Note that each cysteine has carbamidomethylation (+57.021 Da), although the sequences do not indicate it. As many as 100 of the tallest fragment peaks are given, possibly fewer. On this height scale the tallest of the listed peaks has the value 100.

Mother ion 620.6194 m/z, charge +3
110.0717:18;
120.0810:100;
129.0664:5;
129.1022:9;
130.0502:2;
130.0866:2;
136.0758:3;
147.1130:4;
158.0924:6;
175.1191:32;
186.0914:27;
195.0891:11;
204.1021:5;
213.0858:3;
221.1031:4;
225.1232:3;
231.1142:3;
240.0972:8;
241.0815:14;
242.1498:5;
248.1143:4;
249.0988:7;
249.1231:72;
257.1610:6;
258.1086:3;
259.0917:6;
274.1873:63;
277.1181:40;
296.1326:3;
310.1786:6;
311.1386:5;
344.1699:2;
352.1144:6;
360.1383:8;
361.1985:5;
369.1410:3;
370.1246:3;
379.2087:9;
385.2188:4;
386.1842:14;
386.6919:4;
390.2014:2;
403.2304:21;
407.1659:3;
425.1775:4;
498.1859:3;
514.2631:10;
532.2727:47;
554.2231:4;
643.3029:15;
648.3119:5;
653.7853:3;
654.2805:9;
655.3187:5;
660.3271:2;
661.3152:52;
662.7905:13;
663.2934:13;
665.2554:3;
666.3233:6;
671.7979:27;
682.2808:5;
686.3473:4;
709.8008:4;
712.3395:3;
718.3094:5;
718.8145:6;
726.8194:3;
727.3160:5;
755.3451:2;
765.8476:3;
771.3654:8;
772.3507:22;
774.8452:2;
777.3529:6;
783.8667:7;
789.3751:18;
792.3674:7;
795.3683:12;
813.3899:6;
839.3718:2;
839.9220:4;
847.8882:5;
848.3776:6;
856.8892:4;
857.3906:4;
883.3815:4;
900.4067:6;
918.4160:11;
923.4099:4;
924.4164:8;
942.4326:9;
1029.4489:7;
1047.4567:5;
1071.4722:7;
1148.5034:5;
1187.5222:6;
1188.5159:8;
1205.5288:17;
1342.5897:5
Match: FELQHGTEEQQ[Deamidated]EEVR
Match probability: 0.95
Other candidates: nothing close
Modified residues: deamidation on Q11
Monoisotopic mass: 1858.8333 Da
Error: +1.6 ppm
Cleavages seen: 14 of 14
Source protein: Pre-mRNA-processing factor 6 (PRPF6, O94906)
Taxon: Homo sapiens
Neutral mass: 1858.836 Da
Stretches of unproven order: none
Peak identities: 175.1191 = y_1; 274.1873 = y_2; 403.2304 = y_3; 532.2727 = y_4; 661.3152 = y_5; 789.3751 = y_6; 918.4160 = y_7; 1047.4567 = y_8; 1148.5034 = y_9; 1205.5288 = y_10; 1342.5897 = y_11; 671.7979 = y_11++; 792.3674 = y_13++; 856.8892 = y_14++; 277.1181 = b_2; 390.2014 = b_3; 655.3187 = b_5; 712.3395 = b_6; 813.3899 = b_7; 942.4326 = b_8; 1071.4722 = b_9; 158.0924 = y_1-NH3; 257.1610 = y_2-NH3; 385.2188 = y_3-H2O; 514.2631 = y_4-H2O; 643.3029 = y_5-H2O; 771.3654 = y_6-H2O; 772.3507 = y_6-NH3; 386.1842 = y_6-H2O++; 900.4067 = y_7-H2O; 1029.4489 = y_8-H2O; 1187.5222 = y_10-H2O; 662.7905 = y_11-H2O++; 726.8194 = y_12-H2O++; 727.3160 = y_12-NH3++; 847.8882 = y_14-H2O++; 848.3776 = y_14-NH3++; 924.4164 = b_8-H2O; 249.1231 = a_2; 195.0891 = int. HG; 240.0972 = int. EQ-H2O; 241.0815 = int. EE-H2O; 242.1498 = int. LQ; 258.1086 = int. EQ; 259.0917 = int. EE; 296.1326 = int. HGT; 360.1383 = int. TEE; 379.2087 = int. LQH; 425.1775 = int. HGTE; 110.0717 = Imm-H; 120.0810 = Imm-F; 663.2934 = y_11-H2O++ iso1; 857.3906 = y_14++ iso1; 1188.5159 = y_10-H2O iso1

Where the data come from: Species: Homo sapiens. The proteins had been digested by trypsin. Fragmentation by HCD.